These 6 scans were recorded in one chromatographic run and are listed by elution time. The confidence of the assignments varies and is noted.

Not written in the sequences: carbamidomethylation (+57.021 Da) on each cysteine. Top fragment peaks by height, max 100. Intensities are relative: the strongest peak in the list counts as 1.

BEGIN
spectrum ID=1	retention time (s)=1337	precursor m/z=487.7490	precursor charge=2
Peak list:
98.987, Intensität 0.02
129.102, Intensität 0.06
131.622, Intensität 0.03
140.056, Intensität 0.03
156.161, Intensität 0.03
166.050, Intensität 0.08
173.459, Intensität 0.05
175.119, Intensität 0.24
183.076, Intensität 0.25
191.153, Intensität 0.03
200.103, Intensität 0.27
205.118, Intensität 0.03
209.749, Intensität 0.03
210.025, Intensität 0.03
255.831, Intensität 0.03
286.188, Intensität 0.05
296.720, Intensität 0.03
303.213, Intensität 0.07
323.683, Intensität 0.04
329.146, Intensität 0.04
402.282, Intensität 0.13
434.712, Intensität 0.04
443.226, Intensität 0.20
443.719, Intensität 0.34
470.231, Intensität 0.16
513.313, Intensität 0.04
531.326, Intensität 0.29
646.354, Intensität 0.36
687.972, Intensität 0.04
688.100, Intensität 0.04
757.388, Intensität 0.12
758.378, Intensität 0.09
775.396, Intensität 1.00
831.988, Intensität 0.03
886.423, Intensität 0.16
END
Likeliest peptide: AQEDEVKR
Chance of being right: 99%
Other candidates: none
Error: +0.6 ppm
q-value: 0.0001
Source protein: Sec1 family domain-containing protein 1 (SCFD1, Q8WVM8)
Peak labels:
  175.12 y1
  183.08 b2-17
  200.10 b2
  286.19 y2-17
  303.21 y2
  323.68 y5(2+)
  329.15 b3
  402.28 y3
  443.23 y7-18(2+)
  443.72 y7-17(2+)
  513.31 y4-18
  531.33 y4
  646.35 y5
  757.39 y6-18
  775.40 y6
  886.42 y7-17

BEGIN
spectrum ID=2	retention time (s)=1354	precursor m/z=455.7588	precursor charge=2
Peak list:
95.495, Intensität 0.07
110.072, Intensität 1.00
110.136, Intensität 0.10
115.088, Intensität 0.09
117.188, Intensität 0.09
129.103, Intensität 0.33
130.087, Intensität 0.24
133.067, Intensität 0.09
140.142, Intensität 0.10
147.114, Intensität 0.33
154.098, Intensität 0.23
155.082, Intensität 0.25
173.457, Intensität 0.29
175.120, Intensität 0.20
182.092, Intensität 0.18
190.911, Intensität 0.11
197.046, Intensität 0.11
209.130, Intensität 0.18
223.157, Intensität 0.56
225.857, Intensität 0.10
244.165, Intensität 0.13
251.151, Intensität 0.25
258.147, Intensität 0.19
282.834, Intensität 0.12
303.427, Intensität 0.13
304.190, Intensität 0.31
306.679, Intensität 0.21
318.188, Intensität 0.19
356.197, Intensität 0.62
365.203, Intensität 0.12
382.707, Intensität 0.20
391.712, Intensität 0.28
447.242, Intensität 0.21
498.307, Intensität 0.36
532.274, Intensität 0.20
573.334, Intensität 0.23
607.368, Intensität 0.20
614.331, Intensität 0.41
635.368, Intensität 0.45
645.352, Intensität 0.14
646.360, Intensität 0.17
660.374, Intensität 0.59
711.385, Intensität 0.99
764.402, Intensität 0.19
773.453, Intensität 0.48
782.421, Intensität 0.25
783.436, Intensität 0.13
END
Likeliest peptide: KHLQQEK
Chance of being right: 75%
Other candidates: none of these, probability 25%
Peak labels:
  110.07 imm. H
  129.10 y1-18
  130.09 y1-17
  147.11 y1
  258.15 y2-18
  318.19 b5(2+)
  382.71 b6(2+)
  391.71 y6(2+)
  447.24 prec-17(2+)
  532.27 y4
  607.37 a5
  635.37 b5
  645.35 y5
  764.40 b6
  782.42 y6

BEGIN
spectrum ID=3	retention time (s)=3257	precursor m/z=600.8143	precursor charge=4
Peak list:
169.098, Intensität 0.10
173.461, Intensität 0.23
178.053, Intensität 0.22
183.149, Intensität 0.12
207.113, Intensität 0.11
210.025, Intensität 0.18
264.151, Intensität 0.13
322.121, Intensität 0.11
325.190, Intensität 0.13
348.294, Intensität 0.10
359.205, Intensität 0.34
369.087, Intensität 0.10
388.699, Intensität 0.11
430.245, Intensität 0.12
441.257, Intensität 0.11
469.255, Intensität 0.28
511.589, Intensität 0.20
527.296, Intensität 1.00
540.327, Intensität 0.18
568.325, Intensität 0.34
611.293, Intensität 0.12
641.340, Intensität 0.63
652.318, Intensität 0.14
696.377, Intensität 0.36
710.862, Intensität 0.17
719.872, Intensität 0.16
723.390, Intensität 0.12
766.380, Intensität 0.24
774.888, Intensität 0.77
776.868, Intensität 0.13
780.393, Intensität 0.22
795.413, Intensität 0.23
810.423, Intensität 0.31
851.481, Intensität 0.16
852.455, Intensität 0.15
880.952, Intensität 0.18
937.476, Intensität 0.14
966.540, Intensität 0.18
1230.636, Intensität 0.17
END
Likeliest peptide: no reliable match

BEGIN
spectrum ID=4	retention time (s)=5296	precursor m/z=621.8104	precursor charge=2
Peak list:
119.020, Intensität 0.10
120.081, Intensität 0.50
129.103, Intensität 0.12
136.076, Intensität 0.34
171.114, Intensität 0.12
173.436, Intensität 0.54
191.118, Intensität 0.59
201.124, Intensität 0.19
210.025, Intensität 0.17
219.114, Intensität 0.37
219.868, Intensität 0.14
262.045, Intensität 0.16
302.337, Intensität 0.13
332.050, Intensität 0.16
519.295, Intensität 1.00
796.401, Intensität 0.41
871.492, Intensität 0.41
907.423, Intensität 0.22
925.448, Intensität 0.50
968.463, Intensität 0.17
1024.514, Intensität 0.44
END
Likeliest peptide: AFVENYPQFK
Chance of being right: 90%
Other candidates: none
Error: -1.5 ppm
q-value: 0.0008
Source protein: Vacuolar protein sorting-associated protein 45 (VPS45, Q9NRW7)
Peak labels:
  120.08 imm. F
  129.10 y1-18
  136.08 imm. Y
  191.12 a2
  219.11 b2
  519.30 y4
  796.40 y6
  925.45 y7
  1024.51 y8

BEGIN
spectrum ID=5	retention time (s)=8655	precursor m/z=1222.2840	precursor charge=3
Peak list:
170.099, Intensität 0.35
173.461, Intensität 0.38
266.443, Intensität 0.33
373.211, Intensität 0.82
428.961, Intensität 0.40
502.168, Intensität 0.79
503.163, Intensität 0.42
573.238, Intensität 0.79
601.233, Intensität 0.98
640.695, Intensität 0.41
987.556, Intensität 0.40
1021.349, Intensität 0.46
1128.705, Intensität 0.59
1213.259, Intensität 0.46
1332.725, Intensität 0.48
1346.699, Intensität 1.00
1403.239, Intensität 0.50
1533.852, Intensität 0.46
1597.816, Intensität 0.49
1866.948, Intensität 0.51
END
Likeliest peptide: unassigned

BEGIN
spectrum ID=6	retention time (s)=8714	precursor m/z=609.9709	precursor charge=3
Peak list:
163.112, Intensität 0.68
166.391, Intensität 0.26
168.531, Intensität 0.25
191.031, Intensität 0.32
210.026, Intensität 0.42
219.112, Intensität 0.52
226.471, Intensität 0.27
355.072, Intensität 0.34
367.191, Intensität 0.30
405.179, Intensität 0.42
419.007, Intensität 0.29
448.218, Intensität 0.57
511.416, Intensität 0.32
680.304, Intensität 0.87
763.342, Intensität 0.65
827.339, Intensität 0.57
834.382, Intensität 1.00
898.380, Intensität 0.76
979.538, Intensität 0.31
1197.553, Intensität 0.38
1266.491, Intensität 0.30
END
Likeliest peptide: FAADIISVLAM[Oxidation]TMSGER
Chance of being right: 90%
Other candidates: none
Error: +0.1 ppm
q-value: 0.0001
Source protein: 26S proteasome non-ATPase regulatory subunit 2 (PSMD2, Q13200)
Peak labels:
  219.11 b2
  405.18 b4
  448.22 y4
  680.30 y6
  763.34 y7-64
  827.34 y7
  834.38 y8-64
  898.38 y8
  1197.55 y11

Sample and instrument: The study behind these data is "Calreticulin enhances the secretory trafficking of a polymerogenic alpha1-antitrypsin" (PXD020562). Sampled organism(s): Homo sapiens. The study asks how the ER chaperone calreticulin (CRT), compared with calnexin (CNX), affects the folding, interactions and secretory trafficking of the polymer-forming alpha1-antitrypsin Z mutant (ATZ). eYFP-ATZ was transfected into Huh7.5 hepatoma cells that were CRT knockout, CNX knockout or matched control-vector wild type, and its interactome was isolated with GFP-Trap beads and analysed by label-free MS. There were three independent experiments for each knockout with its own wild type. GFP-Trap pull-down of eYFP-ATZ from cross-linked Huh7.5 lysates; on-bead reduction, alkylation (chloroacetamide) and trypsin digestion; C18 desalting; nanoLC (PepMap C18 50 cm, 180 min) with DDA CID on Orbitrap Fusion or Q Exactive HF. Proteolytic enzyme: trypsin. How were the ions fragmented? By HCD.